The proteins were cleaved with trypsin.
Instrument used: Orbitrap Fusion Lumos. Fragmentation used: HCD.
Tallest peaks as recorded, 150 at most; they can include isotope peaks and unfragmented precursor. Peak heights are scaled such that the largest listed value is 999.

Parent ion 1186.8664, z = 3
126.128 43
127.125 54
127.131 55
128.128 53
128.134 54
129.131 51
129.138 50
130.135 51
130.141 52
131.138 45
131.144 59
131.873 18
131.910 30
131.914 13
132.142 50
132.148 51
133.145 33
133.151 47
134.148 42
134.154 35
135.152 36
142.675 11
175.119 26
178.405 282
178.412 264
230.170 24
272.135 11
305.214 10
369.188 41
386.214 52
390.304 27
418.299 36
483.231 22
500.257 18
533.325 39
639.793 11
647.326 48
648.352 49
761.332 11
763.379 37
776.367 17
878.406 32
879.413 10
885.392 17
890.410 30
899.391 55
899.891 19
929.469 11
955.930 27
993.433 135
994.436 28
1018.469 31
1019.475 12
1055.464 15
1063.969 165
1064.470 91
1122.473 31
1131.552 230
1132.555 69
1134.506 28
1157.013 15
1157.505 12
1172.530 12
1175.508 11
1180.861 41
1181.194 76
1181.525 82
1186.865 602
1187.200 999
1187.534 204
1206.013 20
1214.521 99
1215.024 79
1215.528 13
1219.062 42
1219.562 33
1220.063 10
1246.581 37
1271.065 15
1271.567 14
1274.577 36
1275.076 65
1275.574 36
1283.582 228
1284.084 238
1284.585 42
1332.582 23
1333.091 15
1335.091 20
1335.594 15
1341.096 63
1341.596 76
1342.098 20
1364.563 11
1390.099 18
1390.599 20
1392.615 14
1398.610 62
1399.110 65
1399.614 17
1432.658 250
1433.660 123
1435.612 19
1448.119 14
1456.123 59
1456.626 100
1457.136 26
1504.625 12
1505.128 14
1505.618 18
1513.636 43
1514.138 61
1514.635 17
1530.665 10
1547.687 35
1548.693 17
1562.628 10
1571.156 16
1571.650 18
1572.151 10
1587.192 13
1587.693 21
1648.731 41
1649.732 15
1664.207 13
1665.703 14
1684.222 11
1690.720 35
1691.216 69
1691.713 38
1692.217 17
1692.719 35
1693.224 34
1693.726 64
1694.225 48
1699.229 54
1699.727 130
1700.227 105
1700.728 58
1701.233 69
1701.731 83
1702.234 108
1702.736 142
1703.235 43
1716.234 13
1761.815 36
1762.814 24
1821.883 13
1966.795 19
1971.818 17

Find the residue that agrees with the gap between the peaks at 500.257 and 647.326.
With a residue mass of 147.068, phenylalanine (F) matches the gap of 147.069.

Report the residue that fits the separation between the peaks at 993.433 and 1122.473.
The residue matching the gap of 129.040 is glutamate (E), residue mass 129.043.

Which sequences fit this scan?
(tmtpro)-IDDDDDERENFEITDWDLQNEFNPNR
Match confidence: confident

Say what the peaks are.
precursor³⁺ isotope 1187.200; precursor³⁺ 1186.865; y11 1432.658; y20²⁺ isotope 1284.084; y9 1131.552; y20²⁺ 1283.582; precursor³⁺ 2nd isotope 1187.534; b15²⁺ 1063.969; b6 993.433; y11 isotope 1433.660; y23²⁺ isotope 1456.626; b17²⁺ 1214.521; b15²⁺ isotope 1064.470; precursor-H2O³⁺ 2nd isotope 1181.525; b17²⁺ isotope 1215.024; precursor-H2O³⁺ isotope 1181.194; y21²⁺ isotope 1341.596; y9 isotope 1132.555; y22²⁺ isotope 1399.110; y20-NH3²⁺ 1275.076; y21²⁺ 1341.096; y22²⁺ 1398.610; y24²⁺ isotope 1514.138; tag reporter 131.144; y23²⁺ 1456.123; b12²⁺ 899.391; tag reporter 127.131; tag reporter 127.125; tag reporter 128.134; tag reporter 128.128; y3 386.214; tag reporter 130.141; tag reporter 129.131; tag reporter 130.135; tag reporter 132.148; tag reporter 129.138; tag reporter 132.142; b3 648.352; y5 647.326; tag reporter 133.151; tag reporter 131.138; y24²⁺ 1513.636; tag reporter 126.128; y20²⁺ 2nd isotope 1284.585; tag reporter 134.148; y19²⁺ 1219.062; y3-NH3 369.188; precursor-H2O³⁺ 1180.861; y13 1648.731; b2 533.325; b4 763.379; y10 1246.581; y20-H2O²⁺ 1274.577; tag reporter 135.152; y14 1761.815; y20-NH3²⁺ isotope 1275.574; b1 418.299; y12 1547.687; tag reporter 134.154; y19²⁺ isotope 1219.562; tag reporter 133.145; b5 878.406; y8 1018.469; b7 1122.473; y7 890.410; b6 isotope 994.436; a1 390.304; b13²⁺ 955.930; y23²⁺ 2nd isotope 1457.136; y1 175.119; y14 isotope 1762.814; y21-NH3²⁺ 1332.582; y4-NH3 483.231; b23²⁺ isotope 1587.693; y21²⁺ 2nd isotope 1342.098; b19²⁺ 1335.091; y22-NH3²⁺ isotope 1390.599; b17-NH3²⁺ 1206.013; b12²⁺ isotope 899.891; y25²⁺ isotope 1571.650; y4 500.257; b10-NH3 isotope 1505.618; y22-NH3²⁺ 1390.099; y22²⁺ 2nd isotope 1399.614; y12 isotope 1548.693; y6 776.367; y24²⁺ 2nd isotope 1514.635; y25²⁺ 1571.156; b18²⁺ 1271.065; b19²⁺ isotope 1335.594; b15-NH3²⁺ 1055.464; y21-NH3²⁺ isotope 1333.091; b16²⁺ 1157.013; y13 isotope 1649.732; b18²⁺ isotope 1271.567; b23²⁺ 1587.192; b17²⁺ 2nd isotope 1215.528; b10-NH3 1504.625; b16²⁺ isotope 1157.505; y8 isotope 1019.475; b8²⁺ 639.793; b25-NH3²⁺ 1684.222; y2-NH3 272.135; b10²⁺ 761.332; y19²⁺ 2nd isotope 1220.063; y12-NH3 1530.665; y25²⁺ 2nd isotope 1572.151; y25-NH3²⁺ 1562.628; cleaved tag 305.214; b5 isotope 879.413

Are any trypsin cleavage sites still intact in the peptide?
1 (after R8).